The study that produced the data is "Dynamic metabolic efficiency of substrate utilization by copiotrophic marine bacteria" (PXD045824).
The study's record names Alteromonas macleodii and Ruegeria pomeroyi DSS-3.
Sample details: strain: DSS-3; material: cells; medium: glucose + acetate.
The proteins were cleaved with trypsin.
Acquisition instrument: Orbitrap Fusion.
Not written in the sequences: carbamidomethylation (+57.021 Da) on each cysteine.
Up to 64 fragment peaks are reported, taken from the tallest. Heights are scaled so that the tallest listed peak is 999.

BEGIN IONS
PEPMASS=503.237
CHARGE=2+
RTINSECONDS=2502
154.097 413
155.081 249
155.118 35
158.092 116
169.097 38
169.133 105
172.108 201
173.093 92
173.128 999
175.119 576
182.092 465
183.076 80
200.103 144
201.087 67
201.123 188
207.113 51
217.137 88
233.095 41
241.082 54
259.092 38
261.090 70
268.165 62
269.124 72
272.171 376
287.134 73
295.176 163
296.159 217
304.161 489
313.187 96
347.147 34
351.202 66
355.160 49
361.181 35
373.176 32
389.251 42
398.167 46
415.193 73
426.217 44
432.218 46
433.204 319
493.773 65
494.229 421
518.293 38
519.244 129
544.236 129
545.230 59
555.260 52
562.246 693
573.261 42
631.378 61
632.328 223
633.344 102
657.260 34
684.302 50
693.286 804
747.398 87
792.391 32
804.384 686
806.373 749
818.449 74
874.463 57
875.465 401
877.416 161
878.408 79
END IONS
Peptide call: QALMEEER
Reliability: almost certain, 99%
Lower-ranked matches: n/a
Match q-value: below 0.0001
From protein: Ribonuclease E (rne, Q5LS75)
Location: 87-94
Measured neutral mass: 1004.459 Da
Peak assignments:
y5	693.286
y6	806.373
y4	562.246
y1	175.119
y2	304.161
b2-H2O	182.092
parent-H2O 2+	494.229
y3	433.204
b3-NH3	296.159
a2	172.108
b3-H2O	295.176
b2	200.103
y4-H2O	544.236
y1-NH3	158.092
b3	313.187
b2-NH3	183.076
y2-NH3	287.134
y3-H2O	415.193
internal-ME	261.090
internal-EE-H2O	241.082
b5-H2O	555.260
b6-H2O	684.302
b4-H2O	426.217
internal-ME-CO	233.095
internal-EE	259.092
y5 2+	347.147
Apparently also in the isolation window: KGADIETLR/2 at m/z 501.78, with y3 389.251, y4 518.293, y5 631.378, y8 874.463